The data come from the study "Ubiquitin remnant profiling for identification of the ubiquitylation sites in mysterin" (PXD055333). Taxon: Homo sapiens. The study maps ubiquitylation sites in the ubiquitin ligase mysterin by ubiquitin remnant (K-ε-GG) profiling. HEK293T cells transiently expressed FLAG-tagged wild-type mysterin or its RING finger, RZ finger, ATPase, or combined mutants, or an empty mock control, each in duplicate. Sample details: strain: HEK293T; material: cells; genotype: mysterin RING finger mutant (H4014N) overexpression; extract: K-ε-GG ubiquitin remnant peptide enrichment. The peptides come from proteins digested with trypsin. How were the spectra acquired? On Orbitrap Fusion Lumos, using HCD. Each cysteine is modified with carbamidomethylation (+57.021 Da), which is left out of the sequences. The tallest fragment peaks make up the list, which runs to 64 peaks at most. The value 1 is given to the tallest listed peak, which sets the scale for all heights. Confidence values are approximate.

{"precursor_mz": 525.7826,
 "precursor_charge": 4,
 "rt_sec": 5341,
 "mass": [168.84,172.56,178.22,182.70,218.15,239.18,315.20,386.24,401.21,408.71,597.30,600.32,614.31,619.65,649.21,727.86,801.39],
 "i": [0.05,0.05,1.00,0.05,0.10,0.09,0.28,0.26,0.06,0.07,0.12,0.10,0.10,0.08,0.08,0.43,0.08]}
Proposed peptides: {"YVHGIAVHWYLDFLAPAK": "probable"}
Chemical formula: C104H146N24O23; Cleavages seen: 5 of 17; Organism: Homo sapiens; Order not shown by the fragments: Y1-D12, A17-K18
Peaks accounted for:
  218.15 y2+
  315.20 y3+
  386.24 y4+
  727.86 b12++
  801.39 b13++